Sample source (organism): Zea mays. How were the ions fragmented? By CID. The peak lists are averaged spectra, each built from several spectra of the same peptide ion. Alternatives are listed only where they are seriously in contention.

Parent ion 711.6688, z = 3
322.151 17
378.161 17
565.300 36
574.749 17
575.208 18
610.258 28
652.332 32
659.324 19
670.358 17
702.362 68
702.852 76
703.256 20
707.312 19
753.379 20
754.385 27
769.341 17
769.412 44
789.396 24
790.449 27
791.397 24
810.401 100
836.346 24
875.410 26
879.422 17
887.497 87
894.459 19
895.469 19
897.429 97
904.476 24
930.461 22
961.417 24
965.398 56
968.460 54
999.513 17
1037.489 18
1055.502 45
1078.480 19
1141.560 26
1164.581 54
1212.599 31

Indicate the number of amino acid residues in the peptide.
The peptide is 19 residues long.

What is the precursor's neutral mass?
In daltons, 2131.985, from (m/z − 1.00728) × 3.

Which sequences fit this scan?
* YVQMGQEEISASGTSYLNR (prob. 99%)

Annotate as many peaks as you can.
- y4+, 565.300
- y5+, 652.332
- y6+, 753.379
- y7+, 810.401
- y8+, 897.429
- y9+, 968.460
- y10+, 1055.502
- b6+, 707.312
- b7+, 836.346
- b8+, 965.398
- b9+, 1078.480
- y8-H2O+, 879.422
- y10-H2O+, 1037.489
- y14-NH3++, 769.341

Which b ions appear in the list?
b6, b7, b8 and b9.

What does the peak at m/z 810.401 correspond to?
The ion observed at m/z 810.401 is y7+. It represents the last 7 residues (GTSYLNR), charge 1+.